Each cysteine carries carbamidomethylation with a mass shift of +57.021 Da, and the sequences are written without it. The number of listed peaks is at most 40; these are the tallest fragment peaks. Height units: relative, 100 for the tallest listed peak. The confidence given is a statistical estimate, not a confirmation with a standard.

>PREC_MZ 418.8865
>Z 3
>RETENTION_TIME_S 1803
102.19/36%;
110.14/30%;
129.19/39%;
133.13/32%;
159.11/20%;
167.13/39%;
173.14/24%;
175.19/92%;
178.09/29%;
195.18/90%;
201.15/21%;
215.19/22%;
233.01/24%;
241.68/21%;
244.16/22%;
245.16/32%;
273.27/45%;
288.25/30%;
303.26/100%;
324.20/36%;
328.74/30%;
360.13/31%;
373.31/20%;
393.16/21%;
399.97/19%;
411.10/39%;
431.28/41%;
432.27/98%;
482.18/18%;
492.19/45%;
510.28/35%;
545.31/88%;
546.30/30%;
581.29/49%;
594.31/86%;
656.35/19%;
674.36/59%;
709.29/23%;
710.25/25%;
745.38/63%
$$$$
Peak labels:
mz,ion
110.14,immonium H
167.13,a2+
175.19,y1+
178.09,b2-NH3+
195.18,b2+
273.27,y4++
303.26,y2+
324.20,b3+
373.31,y6++
393.16,b4-H2O+
399.97,y10+++
411.10,b4+
432.27,y3+
510.28,b5+
545.31,y4+
546.30,y4+ iso1
581.29,b6+
656.35,y5-H2O+
674.36,y5+
710.25,b7+
745.38,y6+
Sequence: GHESVAEIEKR
ID confidence: 99%
Not ruled out: none
Elemental formula: C52H87N17O19; Precursor error: +1.0 ppm; Bonds covered: 10 of 10; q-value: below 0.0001; Species: Salmonella phage; Observed mass: 1253.638 Da

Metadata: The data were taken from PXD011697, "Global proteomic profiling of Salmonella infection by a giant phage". The sample was taken from Salmonella phage SPN3US. Conditions of this sample: material: cells; medium: M9CA medium with glucose. Enzyme: trypsin. Measurements were performed with Orbitrap Fusion Lumos as the instrument. Expect fragment mass errors of up to 0.5 m/z.